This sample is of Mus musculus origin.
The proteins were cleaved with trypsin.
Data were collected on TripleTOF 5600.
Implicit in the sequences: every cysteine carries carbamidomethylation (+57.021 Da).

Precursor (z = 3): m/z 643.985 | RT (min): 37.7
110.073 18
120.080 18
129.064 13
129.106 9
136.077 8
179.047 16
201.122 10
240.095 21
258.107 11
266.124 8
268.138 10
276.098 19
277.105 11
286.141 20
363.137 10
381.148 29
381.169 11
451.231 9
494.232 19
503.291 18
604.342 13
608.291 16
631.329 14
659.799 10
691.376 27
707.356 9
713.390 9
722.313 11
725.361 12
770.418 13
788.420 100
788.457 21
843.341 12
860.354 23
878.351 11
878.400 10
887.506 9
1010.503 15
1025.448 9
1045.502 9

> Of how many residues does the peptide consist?
Peptide length = 17 residues.

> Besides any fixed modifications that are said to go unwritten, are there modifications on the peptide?
No, none.

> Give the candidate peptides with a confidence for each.
DQHLNNSSFVPSTSLQR (near certain, 99%)

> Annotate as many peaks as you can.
{"788.420": "y7+", "381.148": "b3+", "691.376": "y6+", "286.141": "int(PST)", "494.232": "b4+", "110.073": "H immonium", "503.291": "y4+", "120.080": "F immonium", "770.418": "y7-H2O+", "604.342": "y5+", "722.313": "b6+", "363.137": "b3-H2O+", "201.122": "int(SL)", "878.400": "b16++", "1025.448": "b9-H2O+", "887.506": "y8+", "266.124": "int(QH)"}

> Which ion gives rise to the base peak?
mz=788.420; ion=y7+; description=the last 7 residues (PSTSLQR), charge 1+

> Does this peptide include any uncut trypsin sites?
It has none.

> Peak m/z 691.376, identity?
The peak at m/z 691.376 is assigned to y6+, which represents the last 6 residues (STSLQR), charge 1+.

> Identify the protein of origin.
Pericentriolar material 1 protein (Pcm1, Q9R0L6), residues 422 to 438.